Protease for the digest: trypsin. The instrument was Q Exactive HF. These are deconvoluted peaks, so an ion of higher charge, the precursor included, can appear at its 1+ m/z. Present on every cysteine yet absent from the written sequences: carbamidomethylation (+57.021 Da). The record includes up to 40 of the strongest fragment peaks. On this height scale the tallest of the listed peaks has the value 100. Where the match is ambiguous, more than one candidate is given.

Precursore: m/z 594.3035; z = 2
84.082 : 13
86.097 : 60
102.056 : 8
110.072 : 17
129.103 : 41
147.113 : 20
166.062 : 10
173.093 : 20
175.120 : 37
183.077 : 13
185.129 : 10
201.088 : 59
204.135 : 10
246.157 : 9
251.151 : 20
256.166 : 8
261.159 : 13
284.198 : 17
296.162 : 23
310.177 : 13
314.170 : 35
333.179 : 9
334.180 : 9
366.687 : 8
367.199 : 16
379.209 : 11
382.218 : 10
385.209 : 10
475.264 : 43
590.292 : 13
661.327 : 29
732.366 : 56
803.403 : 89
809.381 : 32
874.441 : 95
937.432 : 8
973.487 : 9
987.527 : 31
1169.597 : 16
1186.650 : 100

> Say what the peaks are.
[(84.08, "K-17 immonium"), (86.10, "L/I immonium"), (102.06, "a1"), (173.09, "a2"), (175.12, "y1"), (183.08, "b2-18"), (185.13, "internal-AL"), (201.09, "b2"), (256.17, "internal-ALA"), (296.16, "b3-18"), (314.17, "b3"), (366.69, "y7^2+"), (367.20, "b4-18"), (385.21, "b4"), (475.26, "y4"), (590.29, "y5"), (661.33, "y6"), (732.37, "y7"), (803.40, "y8"), (874.44, "y9"), (987.53, "y10")]

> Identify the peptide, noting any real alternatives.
{"EALAAAADKGDR": "99%"}

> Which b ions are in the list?
b2, b3 and b4.